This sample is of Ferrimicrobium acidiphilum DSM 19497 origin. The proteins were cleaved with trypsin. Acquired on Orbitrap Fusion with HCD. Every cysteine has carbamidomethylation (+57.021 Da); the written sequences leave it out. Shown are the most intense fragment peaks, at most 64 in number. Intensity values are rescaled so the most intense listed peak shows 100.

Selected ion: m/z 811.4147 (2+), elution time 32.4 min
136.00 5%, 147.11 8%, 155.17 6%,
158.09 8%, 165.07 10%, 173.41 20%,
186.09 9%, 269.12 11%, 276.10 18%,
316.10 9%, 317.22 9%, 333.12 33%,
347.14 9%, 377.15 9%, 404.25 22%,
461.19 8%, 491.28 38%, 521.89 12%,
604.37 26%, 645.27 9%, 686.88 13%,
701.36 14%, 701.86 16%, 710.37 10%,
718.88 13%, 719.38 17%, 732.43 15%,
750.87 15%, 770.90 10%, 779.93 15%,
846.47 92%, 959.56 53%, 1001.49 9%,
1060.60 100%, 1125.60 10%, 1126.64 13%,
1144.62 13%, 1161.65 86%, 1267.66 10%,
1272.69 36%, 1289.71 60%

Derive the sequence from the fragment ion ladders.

The precursor at m/z 811.4147, charge 2+, has a neutral mass of 1620.815 Da.

y series read C-terminus first; origin at water plus a proton (19.018):
y1 147.11: +128.09 = K
y3 317.22: +170.11 = a gap that fits A + V, or G + L/I (order open)
y4 404.25: +87.03 = S
y5 491.28: +87.03 = S
y6 604.37: +113.09 = L/I
y7 732.43: +128.06 = Q
y8 846.47: +114.04 = N
y9 959.56: +113.09 = L/I
y10 1060.60: +101.04 = T
y11 1161.65: +101.05 = T
y12 1289.71: +128.06 = Q
What is left from the last y ion to MH+: 332.11 = a stretch that the mass alone does not identify

b series read N-terminus first; origin at a proton (1.007):
b2 186.09: +185.08 = a gap that fits A + N, or G + Q (order open)
b3 333.12: +147.03 = M(+15.99)

From these steps alone: <185.08>M(+15.99)QTTLNQLSS<170.11>K. L = Leu or Ile.

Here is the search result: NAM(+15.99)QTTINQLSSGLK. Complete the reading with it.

NA weighs 185.080, for the gap of 185.08.
GL weighs 170.106, for the gap of 170.11.
Calculated mass 1620.814 Da; observed 1620.815 Da.

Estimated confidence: firm
Explained peaks: y10 at 1060.60, y8 at 846.47, y11 at 1161.65, y12 at 1289.71, y9 at 959.56, y5 at 491.28, y12-17 at 1272.69, b3 at 333.12, y6 at 604.37, y4 at 404.25, internal-M(+15.99)Q at 276.10, y7 at 732.43, y13^2 at 718.88, y13-64^2 at 686.88, y11-17 at 1144.62, b3-64 at 269.12, b6-18 at 645.27, b2 at 186.09, b3-17 at 316.10, y3 at 317.22, internal-M(+15.99)QT at 377.15, internal-AM(+15.99)Q at 347.14, y1 at 147.11, a2 at 158.09